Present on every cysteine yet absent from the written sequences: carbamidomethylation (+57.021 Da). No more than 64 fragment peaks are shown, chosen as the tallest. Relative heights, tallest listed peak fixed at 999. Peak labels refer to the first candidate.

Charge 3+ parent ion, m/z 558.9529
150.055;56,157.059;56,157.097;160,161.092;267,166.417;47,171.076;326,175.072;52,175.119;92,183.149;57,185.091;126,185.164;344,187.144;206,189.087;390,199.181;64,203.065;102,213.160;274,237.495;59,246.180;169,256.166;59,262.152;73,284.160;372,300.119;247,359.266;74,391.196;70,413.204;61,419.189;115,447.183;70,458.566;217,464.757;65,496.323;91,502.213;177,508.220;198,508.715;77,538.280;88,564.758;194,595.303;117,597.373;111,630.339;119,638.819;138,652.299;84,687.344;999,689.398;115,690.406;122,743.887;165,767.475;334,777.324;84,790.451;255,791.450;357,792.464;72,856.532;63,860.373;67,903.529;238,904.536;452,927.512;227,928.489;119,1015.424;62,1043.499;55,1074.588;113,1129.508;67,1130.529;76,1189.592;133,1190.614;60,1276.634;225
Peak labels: int. PS-CO (157.097), a2+ (161.092), b2-H2O+ (171.076), int. SD-CO (175.072), int. PS (185.091), int. LV-CO (185.164), b2+ (189.087), int. SD (203.065), int. LV (213.160), y2+ (246.180), b3-H2O+ (284.160), int. PSD (300.119), y3+ (359.266), int. LPSD (413.204), int. PSDF (447.183), y12+++ (458.566), y4+ (496.323), y10++ (595.303), y5+ (597.373), y11++ (638.819), y12++ (687.344), y13++ (743.887), y7+ (767.475), y8+ (927.512), y10+ (1189.592), y11+ (1276.634)
Match: STLPSDFCGLTHLVK
Estimated probability: 0.99
Also possible: none found
Mods: only the fixed ones | Calculated monoisotopic mass: 1673.8447 Da | Error: -4.7 ppm | Matched intensity: 57% | Bond coverage: 10 of 14 | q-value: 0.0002 | Precursor neutral mass: 1673.837 Da | Specificity: one end was not made by the enzyme | Residues the ladder does not order: S1-T2, D6-F7, G9-L10, V14-K15

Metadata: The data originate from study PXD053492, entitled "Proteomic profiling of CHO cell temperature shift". Biological source: Cricetulus griseus. Protein cleavage by trypsin. Run on Orbitrap Eclipse, fragmented with HCD.